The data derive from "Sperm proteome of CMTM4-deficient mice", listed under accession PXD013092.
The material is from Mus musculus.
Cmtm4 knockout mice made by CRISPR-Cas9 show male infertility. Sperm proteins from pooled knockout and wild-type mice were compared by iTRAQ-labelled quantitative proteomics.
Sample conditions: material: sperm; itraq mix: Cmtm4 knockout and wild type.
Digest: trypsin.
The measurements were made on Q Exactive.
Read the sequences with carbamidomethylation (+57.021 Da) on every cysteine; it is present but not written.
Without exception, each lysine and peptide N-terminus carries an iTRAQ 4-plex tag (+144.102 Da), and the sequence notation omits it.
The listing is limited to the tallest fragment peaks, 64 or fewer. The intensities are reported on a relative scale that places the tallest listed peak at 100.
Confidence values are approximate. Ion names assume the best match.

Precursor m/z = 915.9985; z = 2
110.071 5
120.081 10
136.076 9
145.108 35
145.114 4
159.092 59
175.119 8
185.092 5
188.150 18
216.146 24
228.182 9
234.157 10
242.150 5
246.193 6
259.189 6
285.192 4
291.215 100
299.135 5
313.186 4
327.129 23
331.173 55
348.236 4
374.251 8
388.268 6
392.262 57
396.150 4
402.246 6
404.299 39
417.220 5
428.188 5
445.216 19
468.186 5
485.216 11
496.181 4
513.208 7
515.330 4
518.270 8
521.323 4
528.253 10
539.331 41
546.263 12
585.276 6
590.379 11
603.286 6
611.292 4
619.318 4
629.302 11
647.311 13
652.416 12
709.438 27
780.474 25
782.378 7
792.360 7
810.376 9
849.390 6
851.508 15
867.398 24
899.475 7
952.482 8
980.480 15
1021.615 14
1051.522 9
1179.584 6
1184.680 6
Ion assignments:
291.215: y1 +K
392.262: y2 +T
539.331: y3 +F
652.416: y4 +L
709.438: y5 +G
780.474: y6 +A
851.508: y7 +A
1021.615: y9 +GL
1184.680: y10 +Y
216.146: b1 +A
331.173: b2 +N[+0.9840]
445.216: b3 +N
546.263: b4 +T
647.311: b5 +T
810.376: b6 +Y
867.398: b7 +G
980.480: b8 +L
1051.522: b9 +A
1179.584: b11 +AG
374.251: y2-H2O
521.323: y3-H2O
428.188: b3-NH3
528.253: b4-H2O
629.302: b5-H2O
792.360: b6-H2O
849.390: b7-H2O
188.150: a1
417.220: a3
518.270: a4
619.318: a5
782.378: a6
952.482: a8
242.150: int GLA
313.186: int GLAA
120.081: F immonium
136.076: Y immonium
145.108: intact tag
Assignment: AN[+0.9840]NTTYGLAAGLFTK
Confidence: almost certain, 98%
Chemical formula: C77[13C]6H131N19[15N]2O25
Theoretical neutral mass: 1829.9767 Da
Precursor mass error: +3.1 ppm
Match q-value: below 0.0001
Observed mass: 1829.982 Da